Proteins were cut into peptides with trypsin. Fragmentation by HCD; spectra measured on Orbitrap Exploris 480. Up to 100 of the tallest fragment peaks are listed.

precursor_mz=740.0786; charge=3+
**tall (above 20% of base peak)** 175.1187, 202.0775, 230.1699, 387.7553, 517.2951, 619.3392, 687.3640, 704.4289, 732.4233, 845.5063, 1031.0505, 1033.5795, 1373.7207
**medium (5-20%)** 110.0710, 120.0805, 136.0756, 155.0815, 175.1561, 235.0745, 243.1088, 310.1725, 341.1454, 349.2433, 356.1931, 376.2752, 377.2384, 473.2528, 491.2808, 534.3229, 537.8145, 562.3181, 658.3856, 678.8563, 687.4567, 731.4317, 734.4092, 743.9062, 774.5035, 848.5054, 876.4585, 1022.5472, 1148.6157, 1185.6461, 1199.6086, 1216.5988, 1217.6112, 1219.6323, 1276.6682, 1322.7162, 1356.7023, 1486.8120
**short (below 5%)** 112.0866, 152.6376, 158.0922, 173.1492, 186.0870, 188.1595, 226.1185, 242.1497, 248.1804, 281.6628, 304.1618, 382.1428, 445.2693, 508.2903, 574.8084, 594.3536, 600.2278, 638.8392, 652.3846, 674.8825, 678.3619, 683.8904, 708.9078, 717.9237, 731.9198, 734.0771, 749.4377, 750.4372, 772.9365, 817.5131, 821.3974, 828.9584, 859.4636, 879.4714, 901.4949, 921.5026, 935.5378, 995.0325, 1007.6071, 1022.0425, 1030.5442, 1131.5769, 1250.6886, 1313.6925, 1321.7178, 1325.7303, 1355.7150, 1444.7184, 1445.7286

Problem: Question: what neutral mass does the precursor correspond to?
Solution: Neutral mass = 3 × (m/z − 1.00728) = 2217.214 Da.

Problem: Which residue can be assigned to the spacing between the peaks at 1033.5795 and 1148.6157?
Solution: The residue matching the gap of 115.0362 is aspartate (D), residue mass 115.0269.

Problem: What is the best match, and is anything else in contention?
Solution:
#1 [TMT6plex]-FNAGIIPGADGSDK[TMT6plex]IER, 0.99

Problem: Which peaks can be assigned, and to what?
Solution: b5+ (732.4233), y7++ (517.2951), b4+ (619.3392), y11++ (687.3640), y11+ (1373.7207), tag ion (230.1699), b6+ (845.5063), y4++ (387.7553), y1+ (175.1187), a5+ (704.4289), y7+ (1033.5795), b1+ (377.2384), b2+ (491.2808), b10+ (1185.6461), p-NH3+++ (734.4092), b3+ (562.3181), y4+ (774.5035), y10+ (1276.6682), y11-NH3+ (1356.7023), a1+ (349.2433), y12++ (743.9062), y8+ (1148.6157), a3+ (534.3229), int(NAG) (243.1088), immonium F (120.0805), int(PGAD) (341.1454), int(NAGI) (356.1931), y12+ (1486.8120), y11-NH3++ (678.8563), int(PG) (155.0815), a6+ (817.5131), int(NA) (186.0870), y16++ (921.5026), int(PGA) (226.1185), y11-H2O+ (1355.7150), y2+ (304.1618), y14++ (828.9584), y1-NH3+ (158.0922), immonium R-NH3 (112.0866), b13+ iso1 (1445.7286), y11-H2O++ (678.3619), p-H2O+++ (734.0771), b13+ (1444.7184), y8++ (574.8084), b14++ (901.4949), int(AGI) (242.1497), y10++ (638.8392), y5++ (445.2693), y8-NH3+ (1131.5769), y7-H2O++ (508.2903)

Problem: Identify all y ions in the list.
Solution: y1, y2, y4, y5, y7, y8, y10, y11, y12, y14 and y16.

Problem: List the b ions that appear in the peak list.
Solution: b1, b2, b3, b4, b5, b6, b10, b13 and b14.

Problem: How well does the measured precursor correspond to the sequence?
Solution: The error is -0.9 ppm, given a calculated m/z of 740.0793.

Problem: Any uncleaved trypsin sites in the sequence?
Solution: 1; cleavage was missed after K14.